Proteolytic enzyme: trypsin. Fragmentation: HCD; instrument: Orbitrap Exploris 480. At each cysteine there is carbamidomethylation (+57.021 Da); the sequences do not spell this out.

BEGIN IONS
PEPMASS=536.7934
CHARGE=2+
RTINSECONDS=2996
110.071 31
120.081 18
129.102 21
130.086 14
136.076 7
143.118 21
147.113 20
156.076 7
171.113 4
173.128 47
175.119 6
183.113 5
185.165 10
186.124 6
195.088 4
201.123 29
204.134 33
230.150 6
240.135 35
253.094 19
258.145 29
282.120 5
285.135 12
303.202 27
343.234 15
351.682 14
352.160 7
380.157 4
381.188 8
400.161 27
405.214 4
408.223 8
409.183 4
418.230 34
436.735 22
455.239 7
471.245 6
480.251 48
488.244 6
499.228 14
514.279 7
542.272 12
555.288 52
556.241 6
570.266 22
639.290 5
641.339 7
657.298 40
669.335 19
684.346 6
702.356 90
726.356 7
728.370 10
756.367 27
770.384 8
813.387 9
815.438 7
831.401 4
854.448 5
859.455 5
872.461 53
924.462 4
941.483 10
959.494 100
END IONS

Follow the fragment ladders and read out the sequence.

Precursor record: m/z 536.7934 | charge 2+ | neutral mass 1071.572 Da.

y series, read from the C-terminus, starting from water plus a proton (19.018):
y1 147.113: +128.095 = K
y2 204.134: +57.021 = G
y3 303.202: +99.068 = V
y4 418.230: +115.028 = D
y5 555.288: +137.058 = H
y6 702.356: +147.068 = F
y7 815.438: +113.082 = L/I
y8 872.461: +57.023 = G
y9 959.494: +87.033 = S
MH+ exceeds the last y ion by 113.09, corresponding to L/I

b-ion ladder, read starting at the N-terminus, from a single proton (1.007):
b2 201.123: +200.116 = a gap, perhaps L/I + S, or T + V
b3 258.145: +57.022 = G
b? 770.384: +512.239 = unidentified residues
MH+ less water exceeds the last b ion by 284.18, corresponding to a gap, perhaps K + R

Answer: the peptide is ISGIFHDVGK, with calculated mass 1071.571 Da. Caveat: nothing in these steps tells L from I.

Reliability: 99%
Labelled peaks:
ion	m/z
immonium H	110.071
immonium F	120.081
y1-18	129.102
y1-17	130.086
internal GI-28	143.118
y1	147.113
internal GI	171.113
a2	173.128
b2-18	183.113
y2-18	186.124
b2	201.123
y2	204.134
a3	230.150
b3-18	240.135
internal HD	253.094
b3	258.145
internal FH	285.135
y3	303.202
y6^2	351.682
internal HDV	352.160
internal FHD	400.161
internal SGIF	405.214
y7^2	408.223
internal HDVG	409.183
y4	418.230
y8^2	436.735
internal GIFH	455.239
y9-18^2	471.245
y9^2	480.251
internal FHDV	499.228
y5	555.288
y6-18	684.346
y6	702.356
b7	770.384
y7	815.438
y8-18	854.448
y8	872.461
y9-18	941.483
y9	959.494